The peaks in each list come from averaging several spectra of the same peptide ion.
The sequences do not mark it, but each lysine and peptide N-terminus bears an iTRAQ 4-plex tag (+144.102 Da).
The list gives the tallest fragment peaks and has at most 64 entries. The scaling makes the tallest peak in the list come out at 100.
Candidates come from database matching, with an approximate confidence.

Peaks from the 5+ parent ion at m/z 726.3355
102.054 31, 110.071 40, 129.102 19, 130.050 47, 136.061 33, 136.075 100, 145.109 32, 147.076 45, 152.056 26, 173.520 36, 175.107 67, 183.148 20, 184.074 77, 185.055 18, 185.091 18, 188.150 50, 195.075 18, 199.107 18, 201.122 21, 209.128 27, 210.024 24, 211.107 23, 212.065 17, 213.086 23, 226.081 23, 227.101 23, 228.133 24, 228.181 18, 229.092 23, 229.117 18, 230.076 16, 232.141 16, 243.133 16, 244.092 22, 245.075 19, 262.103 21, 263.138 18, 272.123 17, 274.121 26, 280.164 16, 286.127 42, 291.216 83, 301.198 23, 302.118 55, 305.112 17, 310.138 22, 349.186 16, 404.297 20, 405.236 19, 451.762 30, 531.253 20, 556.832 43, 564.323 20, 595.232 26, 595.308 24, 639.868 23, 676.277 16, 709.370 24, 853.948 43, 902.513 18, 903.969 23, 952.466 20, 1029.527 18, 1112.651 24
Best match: SPSDVKPLPS[Phospho]PDTDVPLS[Phospho]SVEIENPETSDQ (prob. 40%); else SPSDVKPLPS[Phospho]PDTDVPLSS[Phospho]VEIENPETSDQ (prob. 40%); else other (prob. 20%)
Peaks accounted for (top candidate):
y1+: 147.076
y2+: 262.103
y6+: 676.277
b1+: 232.141
b4+: 531.253
b6+: 902.513
b6++: 451.762
b8+: 1112.651
b8++: 556.832
b15++: 952.466
y1-NH3+: 130.050
y2-H2O+: 244.092
y2-NH3+: 245.075
b10-H3PO4++: 639.868
b14-H3PO4++: 853.948
a2+: 301.198
Imm-E: 102.054
intact tag: 145.109

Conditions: The sample was taken from Plasmodium falciparum. The technique used to fragment the peptides was HCD.